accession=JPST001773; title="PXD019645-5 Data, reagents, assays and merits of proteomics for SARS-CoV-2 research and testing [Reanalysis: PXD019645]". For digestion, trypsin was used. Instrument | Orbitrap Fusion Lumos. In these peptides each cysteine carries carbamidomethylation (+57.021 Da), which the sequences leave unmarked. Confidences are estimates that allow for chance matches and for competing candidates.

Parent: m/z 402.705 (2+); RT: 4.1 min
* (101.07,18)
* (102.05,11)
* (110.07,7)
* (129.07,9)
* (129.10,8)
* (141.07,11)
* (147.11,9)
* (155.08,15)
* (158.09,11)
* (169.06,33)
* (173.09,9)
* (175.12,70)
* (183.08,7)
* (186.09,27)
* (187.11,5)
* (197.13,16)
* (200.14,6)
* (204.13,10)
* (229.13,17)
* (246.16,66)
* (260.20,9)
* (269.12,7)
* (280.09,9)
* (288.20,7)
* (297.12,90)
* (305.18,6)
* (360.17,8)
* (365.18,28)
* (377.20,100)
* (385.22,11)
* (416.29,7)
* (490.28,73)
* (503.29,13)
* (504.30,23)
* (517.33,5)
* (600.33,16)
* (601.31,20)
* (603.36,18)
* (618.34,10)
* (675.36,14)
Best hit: EGQLMAR
Conf.: 99%
Matched intensity: 68% | Residues the ladder does not order: none
Labelled peaks: y1 175.12 | y2 246.16 | y3 377.20 | y4 490.28 | y5 618.34 | y6 675.36 | y1-NH3 158.09 | y2-NH3 229.13 | y3-NH3 360.17 | y5-NH3 601.31 | b2-H2O 169.06 | b3-H2O 297.12 | a1 102.05 | int(GQ) 186.09 | immonium Q 101.07